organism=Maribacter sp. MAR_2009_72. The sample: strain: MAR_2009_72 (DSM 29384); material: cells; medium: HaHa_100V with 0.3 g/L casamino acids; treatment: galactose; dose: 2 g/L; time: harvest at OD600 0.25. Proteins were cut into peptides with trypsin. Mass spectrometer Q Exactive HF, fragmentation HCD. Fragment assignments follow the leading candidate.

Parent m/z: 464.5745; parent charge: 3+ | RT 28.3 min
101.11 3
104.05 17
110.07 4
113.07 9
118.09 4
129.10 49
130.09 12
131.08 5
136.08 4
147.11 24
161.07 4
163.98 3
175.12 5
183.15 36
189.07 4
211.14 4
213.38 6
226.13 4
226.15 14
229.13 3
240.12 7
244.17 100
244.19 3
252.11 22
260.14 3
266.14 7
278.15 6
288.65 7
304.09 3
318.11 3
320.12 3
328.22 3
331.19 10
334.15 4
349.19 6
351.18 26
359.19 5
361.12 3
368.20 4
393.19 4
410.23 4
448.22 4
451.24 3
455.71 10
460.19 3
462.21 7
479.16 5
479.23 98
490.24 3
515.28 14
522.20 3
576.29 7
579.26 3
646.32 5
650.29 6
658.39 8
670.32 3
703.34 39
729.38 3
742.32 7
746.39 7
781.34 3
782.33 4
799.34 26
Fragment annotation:
y1 +K 147.11
y2 +P 244.17
y3 +D 359.19
y5 +GV 515.28
y6 +M 646.32
y7 +G 703.34
b2 +NH 252.11
b3 +V 351.18
b4 +Q 479.23
b4++ 240.12
b5 +P 576.29
b5++ 288.65
b7 +IG 746.39
y1-H2O 129.10
y1-NH3 130.09
y2-H2O 226.15
b3-NH3 334.15
b4-NH3 462.21
a4 451.24
int. GM-CO 161.07
int. PI-CO 183.15
int. GM 189.07
int. PI 211.14
imm(K) 101.11
imm(M) 104.05
imm(H) 110.07
Call: NHVQPIGMGVDPK (very high)
Elemental formula: C60H98N18O18S
Error: -0.8 ppm
Neutral mass: 1390.702 Da
Residues the ladder does not order: N1-H2, G9-V10